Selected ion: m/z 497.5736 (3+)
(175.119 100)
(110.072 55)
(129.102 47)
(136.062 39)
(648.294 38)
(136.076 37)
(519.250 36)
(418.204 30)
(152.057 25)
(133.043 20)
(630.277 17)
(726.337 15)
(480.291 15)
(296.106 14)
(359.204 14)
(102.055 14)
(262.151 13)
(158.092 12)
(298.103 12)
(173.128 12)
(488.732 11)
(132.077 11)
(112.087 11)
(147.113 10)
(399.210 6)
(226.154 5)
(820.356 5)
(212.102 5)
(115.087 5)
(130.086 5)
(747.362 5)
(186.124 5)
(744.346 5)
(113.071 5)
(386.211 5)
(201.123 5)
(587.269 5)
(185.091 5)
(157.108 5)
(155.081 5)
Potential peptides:
1. AGKEEGATVETGGER (99%)
Calculated mass: 1489.7009 Da; Intensity explained: 47%; Cleavages seen: 6 of 14; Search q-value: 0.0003; Protein: Aldehyde dehydrogenase (NCU03415, Q1K5E9)
Fragment ions:
m/z 102.055: E immonium
m/z 112.087: R-NH3 immonium
m/z 157.108: y1-H2O
m/z 158.092: y1-NH3
m/z 173.128: internal TV-CO
m/z 175.119: y1
m/z 185.091: b4-NH3^2+
m/z 186.124: internal GK
m/z 201.123: internal TV
m/z 418.204: y4
m/z 488.732: y10^2+
m/z 519.250: y5
m/z 630.277: y6-H2O
m/z 648.294: y6
m/z 726.337: b8-H2O
m/z 744.346: b8
m/z 747.362: y7

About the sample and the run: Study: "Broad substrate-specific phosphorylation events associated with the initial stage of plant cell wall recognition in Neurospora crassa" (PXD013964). Source organism: Neurospora crassa. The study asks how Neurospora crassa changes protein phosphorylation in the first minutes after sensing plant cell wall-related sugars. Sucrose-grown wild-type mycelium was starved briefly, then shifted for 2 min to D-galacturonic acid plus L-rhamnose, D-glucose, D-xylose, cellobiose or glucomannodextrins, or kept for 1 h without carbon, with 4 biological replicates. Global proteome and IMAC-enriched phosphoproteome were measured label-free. The sample: strain: FGSC 2489; genotype: wild type; medium: Vogel's salts, pre-grown on 2% sucrose; treatment: glucomannodextrins; dose: 2 mM; time: 2 minute. Enzyme: trypsin. Spectra from Q Exactive.